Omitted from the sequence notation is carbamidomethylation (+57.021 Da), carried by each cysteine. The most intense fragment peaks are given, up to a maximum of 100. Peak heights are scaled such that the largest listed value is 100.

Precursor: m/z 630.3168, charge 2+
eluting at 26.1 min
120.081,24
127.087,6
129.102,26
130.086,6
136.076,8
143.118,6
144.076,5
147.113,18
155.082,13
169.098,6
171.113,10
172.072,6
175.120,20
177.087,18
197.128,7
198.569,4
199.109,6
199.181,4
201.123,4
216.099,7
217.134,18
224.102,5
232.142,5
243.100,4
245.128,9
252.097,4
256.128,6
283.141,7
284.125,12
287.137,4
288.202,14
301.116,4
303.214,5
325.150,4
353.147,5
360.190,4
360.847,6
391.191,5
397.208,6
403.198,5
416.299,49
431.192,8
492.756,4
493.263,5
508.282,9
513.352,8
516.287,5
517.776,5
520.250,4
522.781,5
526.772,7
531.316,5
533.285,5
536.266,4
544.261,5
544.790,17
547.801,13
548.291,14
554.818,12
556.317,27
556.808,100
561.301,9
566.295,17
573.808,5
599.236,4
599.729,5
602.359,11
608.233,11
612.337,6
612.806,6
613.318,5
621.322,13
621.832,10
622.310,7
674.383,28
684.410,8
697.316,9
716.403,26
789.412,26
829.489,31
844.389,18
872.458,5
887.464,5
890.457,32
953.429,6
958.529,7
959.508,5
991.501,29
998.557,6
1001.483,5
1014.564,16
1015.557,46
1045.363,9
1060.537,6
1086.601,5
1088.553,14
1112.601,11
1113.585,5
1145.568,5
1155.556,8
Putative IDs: {"NGPTTDIRDLSA": "high, 99%"}
Mods: none; Intensity explained: 19%; Bonds covered: 8 of 11; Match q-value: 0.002; Precursor neutral mass: 1258.619 Da
Peak identities: 177.09 = y2, 561.30 = y5, 674.38 = y6, 789.41 = y7, 890.46 = y8, 991.50 = y9, 1088.55 = y10, 544.79 = y10++, 1145.57 = y11, 172.07 = b2, 872.46 = y8-H2O, 536.27 = y10-NH3++, 252.10 = b3-NH3, 353.15 = b4-NH3, 953.43 = b9-NH3, 144.08 = a2

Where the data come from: The digest was prepared with trypsin. Acquisition: HCD on LTQ Orbitrap Elite.